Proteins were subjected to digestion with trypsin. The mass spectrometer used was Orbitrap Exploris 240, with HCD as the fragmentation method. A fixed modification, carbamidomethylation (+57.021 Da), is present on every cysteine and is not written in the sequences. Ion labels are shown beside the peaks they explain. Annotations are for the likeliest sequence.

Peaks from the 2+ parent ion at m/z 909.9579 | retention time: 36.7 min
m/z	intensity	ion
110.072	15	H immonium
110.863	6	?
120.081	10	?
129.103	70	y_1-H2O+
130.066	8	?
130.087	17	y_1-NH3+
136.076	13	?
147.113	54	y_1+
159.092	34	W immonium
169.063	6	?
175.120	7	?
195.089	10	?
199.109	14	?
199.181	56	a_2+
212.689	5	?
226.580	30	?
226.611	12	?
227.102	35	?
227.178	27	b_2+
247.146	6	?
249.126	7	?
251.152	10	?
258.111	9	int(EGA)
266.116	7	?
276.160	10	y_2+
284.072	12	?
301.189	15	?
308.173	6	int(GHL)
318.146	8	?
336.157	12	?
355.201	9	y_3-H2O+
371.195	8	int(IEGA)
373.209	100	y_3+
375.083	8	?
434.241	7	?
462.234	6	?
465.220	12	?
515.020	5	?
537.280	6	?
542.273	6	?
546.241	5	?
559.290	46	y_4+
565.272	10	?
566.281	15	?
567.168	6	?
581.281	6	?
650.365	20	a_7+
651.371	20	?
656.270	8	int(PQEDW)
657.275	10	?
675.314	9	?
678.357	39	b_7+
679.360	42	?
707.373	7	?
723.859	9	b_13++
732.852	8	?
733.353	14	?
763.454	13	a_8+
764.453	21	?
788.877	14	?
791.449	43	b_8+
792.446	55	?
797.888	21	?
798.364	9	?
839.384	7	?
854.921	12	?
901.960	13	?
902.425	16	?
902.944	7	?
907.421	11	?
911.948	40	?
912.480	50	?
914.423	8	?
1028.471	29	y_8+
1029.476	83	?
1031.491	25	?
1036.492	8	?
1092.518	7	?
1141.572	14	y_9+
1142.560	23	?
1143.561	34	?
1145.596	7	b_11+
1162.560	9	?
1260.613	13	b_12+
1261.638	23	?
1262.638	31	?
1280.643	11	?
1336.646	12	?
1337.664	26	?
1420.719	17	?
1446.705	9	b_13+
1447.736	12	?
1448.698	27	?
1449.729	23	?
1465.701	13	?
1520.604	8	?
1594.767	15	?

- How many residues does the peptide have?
  16 residues.

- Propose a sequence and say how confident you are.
  LIEGAGHLPQEDWPEK
Confidence: 99%